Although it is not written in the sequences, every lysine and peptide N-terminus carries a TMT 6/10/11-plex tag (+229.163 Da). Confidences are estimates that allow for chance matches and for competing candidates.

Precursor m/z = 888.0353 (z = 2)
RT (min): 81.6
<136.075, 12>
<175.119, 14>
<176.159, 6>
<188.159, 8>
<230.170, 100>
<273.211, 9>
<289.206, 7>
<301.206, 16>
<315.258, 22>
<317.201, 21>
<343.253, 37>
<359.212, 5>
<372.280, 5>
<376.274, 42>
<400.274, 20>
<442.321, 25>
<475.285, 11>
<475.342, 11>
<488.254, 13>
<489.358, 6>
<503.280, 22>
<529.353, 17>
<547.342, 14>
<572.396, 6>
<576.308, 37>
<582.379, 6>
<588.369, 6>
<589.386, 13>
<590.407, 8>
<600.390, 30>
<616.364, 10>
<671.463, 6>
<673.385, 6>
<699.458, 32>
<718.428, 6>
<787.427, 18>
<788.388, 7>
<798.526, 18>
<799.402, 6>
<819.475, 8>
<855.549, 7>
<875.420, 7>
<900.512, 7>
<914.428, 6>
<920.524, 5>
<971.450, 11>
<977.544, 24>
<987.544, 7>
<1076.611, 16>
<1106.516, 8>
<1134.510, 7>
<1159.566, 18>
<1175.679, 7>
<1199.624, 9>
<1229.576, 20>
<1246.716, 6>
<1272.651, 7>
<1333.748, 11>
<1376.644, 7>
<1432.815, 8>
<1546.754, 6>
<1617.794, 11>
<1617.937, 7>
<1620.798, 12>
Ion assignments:
| m/z | ion |
|---|---|
| 376.274 | y1 |
| 475.342 | y2 |
| 589.386 | y3 |
| 718.428 | y4 |
| 819.475 | y5 |
| 920.524 | y6 |
| 977.544 | y7 |
| 1076.611 | y8 |
| 1175.679 | y9 |
| 1246.716 | y10 |
| 1333.748 | y11 |
| 1432.815 | y12 |
| 343.253 | b1 |
| 442.321 | b2 |
| 529.353 | b3 |
| 600.390 | b4 |
| 699.458 | b5 |
| 798.526 | b6 |
| 855.549 | b7 |
| 582.379 | b4-H2O |
| 315.258 | a1 |
| 572.396 | a4 |
| 671.463 | a5 |
| 230.170 | cleaved tag |
Interpretation: IVSAVVGTTENVK
Estimated confidence: firm
Monoisotopic mass: 1774.0606 Da
Explained intensity: 51%
Bond coverage: 12 of 12
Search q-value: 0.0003
Source protein: Syntaxin-18 (Syx18, Q9VC58)
Protein's organism: Drosophila melanogaster
Precursor neutral mass: 1774.056 Da

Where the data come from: The sample originates from Drosophila melanogaster. Sample details: run type: fraction series; strain: w1118; material: thorax (skeletal muscle), male; mixed conditions: age 1 week and 8 weeks; fraction: 4. The peptides come from proteins digested with trypsin. Fragmentation by HCD; spectra measured on Orbitrap Fusion.